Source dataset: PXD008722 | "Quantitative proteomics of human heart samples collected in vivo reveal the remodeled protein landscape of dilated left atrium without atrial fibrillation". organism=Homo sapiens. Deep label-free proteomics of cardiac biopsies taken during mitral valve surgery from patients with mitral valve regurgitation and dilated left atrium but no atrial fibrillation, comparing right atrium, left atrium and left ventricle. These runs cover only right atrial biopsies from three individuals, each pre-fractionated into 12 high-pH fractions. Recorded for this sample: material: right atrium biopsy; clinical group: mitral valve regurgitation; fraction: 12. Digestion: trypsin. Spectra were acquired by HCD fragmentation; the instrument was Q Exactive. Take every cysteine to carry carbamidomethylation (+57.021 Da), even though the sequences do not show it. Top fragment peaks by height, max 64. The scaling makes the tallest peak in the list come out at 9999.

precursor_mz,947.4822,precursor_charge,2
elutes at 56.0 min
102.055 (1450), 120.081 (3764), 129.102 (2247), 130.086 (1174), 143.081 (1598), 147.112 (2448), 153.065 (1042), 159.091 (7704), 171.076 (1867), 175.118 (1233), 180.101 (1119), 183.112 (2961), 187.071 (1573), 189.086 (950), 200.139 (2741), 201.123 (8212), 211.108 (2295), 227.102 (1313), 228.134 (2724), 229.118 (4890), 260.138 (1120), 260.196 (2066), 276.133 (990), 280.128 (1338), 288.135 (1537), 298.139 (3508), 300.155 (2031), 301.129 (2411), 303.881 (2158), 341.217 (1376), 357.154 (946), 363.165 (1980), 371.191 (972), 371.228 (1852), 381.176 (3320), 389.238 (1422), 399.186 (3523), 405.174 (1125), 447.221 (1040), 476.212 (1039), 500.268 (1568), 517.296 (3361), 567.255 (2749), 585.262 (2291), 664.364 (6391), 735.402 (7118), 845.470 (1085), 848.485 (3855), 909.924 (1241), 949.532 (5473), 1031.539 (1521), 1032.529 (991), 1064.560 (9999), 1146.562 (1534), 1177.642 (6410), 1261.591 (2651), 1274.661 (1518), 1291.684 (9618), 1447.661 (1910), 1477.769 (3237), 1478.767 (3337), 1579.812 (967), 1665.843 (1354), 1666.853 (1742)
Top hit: EVSTWNLDTLAFQELK
Estimated probability: 99%
Molecular formula: C86H132N20O28; Mass error: -1.1 ppm; Matched intensity: 77%; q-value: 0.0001; Protein: Myocilin (MYOC, Q99972); Species: Homo sapiens; Neutral mass: 1892.950 Da; Order taken from the database: E1-V2, S3-T4
Fragment ions:
102.055 (1450) = a1, 120.081 (3764) = imm(F), 129.102 (2247) = y1-H2O, 130.086 (1174) = y1-NH3, 143.081 (1598) = ?, 147.112 (2448) = y1, 153.065 (1042) = ?, 159.091 (7704) = imm(W), 171.076 (1867) = int ST-H2O, 175.118 (1233) = ?, 180.101 (1119) = ?, 183.112 (2961) = ?, 187.071 (1573) = ?, 189.086 (950) = int ST, 200.139 (2741) = int NL-CO, 201.123 (8212) = a2, 211.108 (2295) = b2-H2O, 227.102 (1313) = ?, 228.134 (2724) = int NL, 229.118 (4890) = b2, 260.138 (1120) = int TW-CO, 260.196 (2066) = y2, 276.133 (990) = int FQ, 280.128 (1338) = ?, 288.135 (1537) = int TW, 298.139 (3508) = b3-H2O, 300.155 (2031) = ?, 301.129 (2411) = int WN, 303.881 (2158) = ?, 341.217 (1376) = ?, 357.154 (946) = ?, 363.165 (1980) = ?, 371.191 (972) = int QEL, 371.228 (1852) = y3-H2O, 381.176 (3320) = ?, 389.238 (1422) = y3, 399.186 (3523) = b4-H2O, 405.174 (1125) = int FQE, 447.221 (1040) = ?, 476.212 (1039) = int AFQE, 500.268 (1568) = y4-NH3, 517.296 (3361) = y4, 567.255 (2749) = ?, 585.262 (2291) = b5-H2O, 664.364 (6391) = y5, 735.402 (7118) = y6, 845.470 (1085) = ?, 848.485 (3855) = y7, 909.924 (1241) = ?, 949.532 (5473) = y8, 1031.539 (1521) = ?, 1032.529 (991) = ?, 1064.560 (9999) = y9, 1146.562 (1534) = ?, 1177.642 (6410) = y10, 1261.591 (2651) = ?, 1274.661 (1518) = y11-NH3, 1291.684 (9618) = y11, 1447.661 (1910) = ?, 1477.769 (3237) = y12, 1478.767 (3337) = y12 M+1, 1579.812 (967) = ?, 1665.843 (1354) = y14, 1666.853 (1742) = y14 M+1
Another precursor seems to contribute: GELFWDDGESLEVLER (2+, m/z 947.45): y1 (175.118) | b2 (187.071) | b3 (300.155) | b4 (447.221) | y7 (845.470) | y9 (1031.539) | y10 (1146.562) | y11 (1261.591) | y12 (1447.661)